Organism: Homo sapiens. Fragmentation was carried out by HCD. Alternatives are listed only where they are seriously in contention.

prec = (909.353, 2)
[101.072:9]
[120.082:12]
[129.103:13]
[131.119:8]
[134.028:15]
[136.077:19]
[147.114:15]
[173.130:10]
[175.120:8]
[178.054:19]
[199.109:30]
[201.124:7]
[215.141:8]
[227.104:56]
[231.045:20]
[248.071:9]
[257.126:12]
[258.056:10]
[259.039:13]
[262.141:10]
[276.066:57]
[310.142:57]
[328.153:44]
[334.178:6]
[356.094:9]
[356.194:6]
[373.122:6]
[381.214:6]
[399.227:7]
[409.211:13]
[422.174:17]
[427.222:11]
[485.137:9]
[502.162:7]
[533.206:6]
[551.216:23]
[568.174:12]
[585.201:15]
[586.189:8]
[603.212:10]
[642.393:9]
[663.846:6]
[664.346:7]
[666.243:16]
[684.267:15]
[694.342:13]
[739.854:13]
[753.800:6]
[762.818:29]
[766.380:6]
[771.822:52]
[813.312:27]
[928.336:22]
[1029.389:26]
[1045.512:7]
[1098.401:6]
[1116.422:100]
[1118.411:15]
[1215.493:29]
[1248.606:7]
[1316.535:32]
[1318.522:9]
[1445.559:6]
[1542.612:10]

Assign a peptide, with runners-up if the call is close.
C[+57.0215]N[+0.9840]PETVSTDFDEC[+57.0215]DK
How sure: 99%

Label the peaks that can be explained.
y9 (1116.422), b2 (276.066), int. PET-H2O (310.142), int. PE (227.104), y13++ (771.822), int. PET (328.153), y11 (1316.535), int. PE-CO (199.109), y10 (1215.493), y13-H2O++ (762.818), y6 (813.312), y8 (1029.389), y4 (551.216), y7 (928.336), y3 (422.174), y5 (666.243), b5-H2O (585.201), y1 (147.114), b6-H2O (684.267), y1-H2O (129.103), b2-NH3 (259.039), immonium F (120.082), int. PETV (427.222), b5 (603.212), int. TV-CO (173.130), b2-H2O (258.056), y2 (262.141), a2 (248.071), b4-NH3 (485.137), b3-NH3 (356.094), b5-NH3 (586.189), b4 (502.162), int. TV (201.124), y4-H2O (533.206), y9-H2O (1098.401), b3 (373.122)

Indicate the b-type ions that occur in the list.
b2, b3, b4 and b5.

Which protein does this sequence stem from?
Carbamoyl-phosphate synthase [ammonia], mitochondrial (CPS1, P31327), residues 1015 to 1029.

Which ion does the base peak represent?
Assignment for m/z 1116.422: y9, i.e. the last 9 residues (STDFDECDK), charge 1+.